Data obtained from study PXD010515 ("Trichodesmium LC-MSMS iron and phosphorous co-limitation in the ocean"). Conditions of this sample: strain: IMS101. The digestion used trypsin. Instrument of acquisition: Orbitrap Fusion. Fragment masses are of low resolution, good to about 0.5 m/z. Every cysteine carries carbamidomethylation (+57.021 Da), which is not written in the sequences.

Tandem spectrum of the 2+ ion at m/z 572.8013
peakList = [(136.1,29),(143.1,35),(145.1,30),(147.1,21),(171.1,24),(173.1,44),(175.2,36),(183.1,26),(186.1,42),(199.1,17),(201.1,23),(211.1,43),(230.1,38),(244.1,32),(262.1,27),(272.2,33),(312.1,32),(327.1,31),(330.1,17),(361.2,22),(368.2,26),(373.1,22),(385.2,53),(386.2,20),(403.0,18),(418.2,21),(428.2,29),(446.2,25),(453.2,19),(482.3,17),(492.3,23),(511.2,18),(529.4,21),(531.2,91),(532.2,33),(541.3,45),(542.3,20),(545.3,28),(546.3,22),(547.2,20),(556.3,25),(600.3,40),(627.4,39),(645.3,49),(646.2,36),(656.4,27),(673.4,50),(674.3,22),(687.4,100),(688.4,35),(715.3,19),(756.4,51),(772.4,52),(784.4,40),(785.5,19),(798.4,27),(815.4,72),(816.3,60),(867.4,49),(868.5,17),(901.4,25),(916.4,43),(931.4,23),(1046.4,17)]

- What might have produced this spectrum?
  [+42.0106]-SVTQSTNPLR (0.99)

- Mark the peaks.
  - y1, 175.2
- a2, 201.1
- b2-H2O, 211.1
- b3-H2O, 312.1
- b3, 330.1
- y3-NH3, 368.2
- y3, 385.2
- y4-NH3, 482.3
- b5, 545.3
- y5, 600.3
- y6, 687.4
- y6 isotope, 688.4
- y7-NH3, 798.4
- y7, 815.4
- y8, 916.4

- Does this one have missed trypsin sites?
  Missed sites: 0.

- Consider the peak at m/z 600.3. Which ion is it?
  At m/z 600.3: y5, corresponding to the last 5 residues (TNPLR), charge 1+.

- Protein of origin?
  Photosystem I reaction center subunit XI (Tery_2485, Q111Y1), residues 2 to 11.